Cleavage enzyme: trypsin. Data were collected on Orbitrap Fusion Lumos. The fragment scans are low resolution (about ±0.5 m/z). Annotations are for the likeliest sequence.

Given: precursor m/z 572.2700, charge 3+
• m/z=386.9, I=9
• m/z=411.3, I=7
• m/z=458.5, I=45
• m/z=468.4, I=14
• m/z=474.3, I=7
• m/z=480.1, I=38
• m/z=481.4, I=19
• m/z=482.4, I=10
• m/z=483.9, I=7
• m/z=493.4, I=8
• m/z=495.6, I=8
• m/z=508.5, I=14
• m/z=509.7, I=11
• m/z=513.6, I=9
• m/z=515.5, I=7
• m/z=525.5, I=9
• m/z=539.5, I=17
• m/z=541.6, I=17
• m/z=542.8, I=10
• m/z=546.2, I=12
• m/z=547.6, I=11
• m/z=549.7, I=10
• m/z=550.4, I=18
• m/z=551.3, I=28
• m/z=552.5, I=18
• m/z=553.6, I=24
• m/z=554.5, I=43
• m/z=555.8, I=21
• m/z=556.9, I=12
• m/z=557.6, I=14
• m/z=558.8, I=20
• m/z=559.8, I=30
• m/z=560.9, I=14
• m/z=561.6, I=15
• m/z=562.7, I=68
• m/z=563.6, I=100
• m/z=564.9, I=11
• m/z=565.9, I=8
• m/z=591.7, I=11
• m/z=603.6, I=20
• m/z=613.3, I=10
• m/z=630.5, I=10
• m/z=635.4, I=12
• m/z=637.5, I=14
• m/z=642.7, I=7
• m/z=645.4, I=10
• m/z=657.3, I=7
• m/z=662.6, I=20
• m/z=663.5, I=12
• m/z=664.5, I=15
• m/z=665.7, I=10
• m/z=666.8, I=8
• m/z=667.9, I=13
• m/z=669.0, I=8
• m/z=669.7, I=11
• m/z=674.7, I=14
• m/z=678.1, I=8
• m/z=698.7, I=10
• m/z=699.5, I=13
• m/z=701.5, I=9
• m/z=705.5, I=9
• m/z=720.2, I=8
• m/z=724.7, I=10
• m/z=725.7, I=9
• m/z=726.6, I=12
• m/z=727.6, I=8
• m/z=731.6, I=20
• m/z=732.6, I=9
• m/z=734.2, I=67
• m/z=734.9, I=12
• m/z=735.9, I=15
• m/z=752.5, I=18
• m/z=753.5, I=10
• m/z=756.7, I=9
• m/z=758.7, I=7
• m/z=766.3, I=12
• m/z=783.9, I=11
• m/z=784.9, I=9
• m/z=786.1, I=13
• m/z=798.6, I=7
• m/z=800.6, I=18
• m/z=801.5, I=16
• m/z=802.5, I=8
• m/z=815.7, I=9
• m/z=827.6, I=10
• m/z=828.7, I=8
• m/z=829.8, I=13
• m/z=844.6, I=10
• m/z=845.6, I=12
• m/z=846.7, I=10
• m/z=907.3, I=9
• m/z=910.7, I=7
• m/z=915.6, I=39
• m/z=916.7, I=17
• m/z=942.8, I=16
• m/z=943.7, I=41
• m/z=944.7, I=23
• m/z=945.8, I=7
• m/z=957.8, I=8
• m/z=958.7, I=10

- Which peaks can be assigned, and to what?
  y4 at 508.5; y5 +E at 637.5; y6 +D at 752.5; y7 +Y at 915.6; y7(2+) at 458.5; y12(2+) at 734.2; b6 at 701.5; b7 +V at 800.6; b11(2+) at 678.1; y13-18(2+) at 798.6; y6 M+1 at 753.5; y7 M+1 at 916.7

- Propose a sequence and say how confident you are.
    TFVHESVYDEFVDK (98%)

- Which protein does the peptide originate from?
  Aldehyde dehydrogenase domain-containing protein (SELMODRAFT_234195, D8SIT6), residues 290 to 303.

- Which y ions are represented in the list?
  y4, y5, y6, y7 and y12.

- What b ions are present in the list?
  b6, b7 and b11.

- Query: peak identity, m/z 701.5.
  mz=701.5; ion=b6; description=the first 6 residues (TFVHES), charge 1+